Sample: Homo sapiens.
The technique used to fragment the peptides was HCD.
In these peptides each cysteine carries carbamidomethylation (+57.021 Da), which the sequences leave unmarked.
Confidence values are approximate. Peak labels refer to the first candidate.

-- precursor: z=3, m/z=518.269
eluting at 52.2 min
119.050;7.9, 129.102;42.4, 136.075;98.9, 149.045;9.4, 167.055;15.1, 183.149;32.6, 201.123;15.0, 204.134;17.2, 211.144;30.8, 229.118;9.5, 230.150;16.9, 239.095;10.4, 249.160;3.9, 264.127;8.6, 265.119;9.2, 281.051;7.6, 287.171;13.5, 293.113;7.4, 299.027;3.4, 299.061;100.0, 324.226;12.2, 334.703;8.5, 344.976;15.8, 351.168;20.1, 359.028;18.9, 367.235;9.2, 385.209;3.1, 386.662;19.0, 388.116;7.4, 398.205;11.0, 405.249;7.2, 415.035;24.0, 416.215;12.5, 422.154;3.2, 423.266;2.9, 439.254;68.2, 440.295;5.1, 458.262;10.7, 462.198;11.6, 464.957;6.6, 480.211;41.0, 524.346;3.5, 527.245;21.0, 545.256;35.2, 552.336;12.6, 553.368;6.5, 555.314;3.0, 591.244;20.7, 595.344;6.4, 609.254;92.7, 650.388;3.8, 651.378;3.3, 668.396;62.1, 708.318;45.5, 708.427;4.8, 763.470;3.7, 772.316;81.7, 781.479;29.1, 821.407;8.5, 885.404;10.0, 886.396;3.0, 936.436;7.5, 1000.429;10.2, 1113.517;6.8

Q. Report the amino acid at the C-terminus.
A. K, that is, lysine.

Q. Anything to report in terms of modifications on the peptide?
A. Yes, record oxidation on M11.

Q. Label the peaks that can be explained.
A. 204.13: y2 +GK; 351.17: y3 +M(ox); 480.21: y4 +E; 609.25: y5 +E; 772.32: y6 +Y; 386.66: y6²⁺; 885.40: y7 +L; 1000.43: y8 +D; 1113.52: y9 +I; 230.15: b2 +TK; 553.37: b5 +PII; 668.40: b6 +D; 334.70: b6²⁺; 781.48: b7 +L; 129.10: y1-H2O; 287.17: y3-CH4SO; 416.22: y4-CH4SO; 462.20: y4-H2O; 545.26: y5-CH4SO; 591.24: y5-H2O; 708.32: y6-CH4SO; 821.41: y7-CH4SO; 650.39: b6-H2O; 763.47: b7-H2O; 183.15: PI-CO internal; 201.12: ID-CO internal; 211.14: PI internal; 229.12: ID internal; 265.12: YE-CO internal; 293.11: YE internal; 324.23: PII internal; 422.15: YEE internal; 439.25: PIID internal; 552.34: PIIDL internal; 136.08: Imm-Y

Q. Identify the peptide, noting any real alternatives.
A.
#1 TKPIIDLYEEM(ox)GK (0.99)

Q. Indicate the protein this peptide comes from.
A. UMP-CMP kinase (CMPK1, P30085), residues 159 to 171.

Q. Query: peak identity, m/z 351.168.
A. The peak at m/z 351.168 is y3: the last 3 residues (MGK), charge 1+.

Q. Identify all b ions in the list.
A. b2, b5, b6 and b7.